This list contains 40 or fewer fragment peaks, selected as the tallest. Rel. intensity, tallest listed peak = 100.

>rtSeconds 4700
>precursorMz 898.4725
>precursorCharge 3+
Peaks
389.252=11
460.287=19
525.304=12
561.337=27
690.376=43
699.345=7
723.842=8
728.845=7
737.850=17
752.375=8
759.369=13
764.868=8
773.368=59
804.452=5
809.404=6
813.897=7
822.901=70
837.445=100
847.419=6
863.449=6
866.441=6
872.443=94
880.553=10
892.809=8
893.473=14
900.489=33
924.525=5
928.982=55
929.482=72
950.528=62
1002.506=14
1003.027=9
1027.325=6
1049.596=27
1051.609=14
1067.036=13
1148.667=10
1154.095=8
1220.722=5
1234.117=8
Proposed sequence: VKEDEDDKTVSDLAVVLFETATLR, 90%
Modified residues: none | Formula: C117H193N29O43 | Mass error: +5.6 ppm | Bonds covered: 9 of 23 | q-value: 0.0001 | Species: Bos taurus | Neutral mass: 2692.396 Da | Residues the ladder does not order: V1-L13, T22-R24
Labelled peaks: 389.252: y(3), 460.287: y(4), 561.337: y(5), 690.376: y(6), 837.445: y(7), 950.528: y(8), 1049.596: y(9), 525.304: y(9)++, 1148.667: y(10), 737.850: b(13)++, 773.368: b(14)++, 822.901: b(15)++, 872.443: b(16)++, 928.982: b(17)++, 1002.506: b(18)++, 1067.036: b(19)++, 728.845: b(13)-H2O++, 764.868: b(14)-NH3++, 813.897: b(15)-H2O++, 929.482: b(17)++ isotope

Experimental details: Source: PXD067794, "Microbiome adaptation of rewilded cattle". The sample comes from Bos taurus. The sample: material: feces; setting: rewilded free-ranging herd, forest and coastal foraging; extract: microbial cell protein, in-gel tryptic digest. Digested with trypsin. Instrument for these spectra: timsTOF Pro.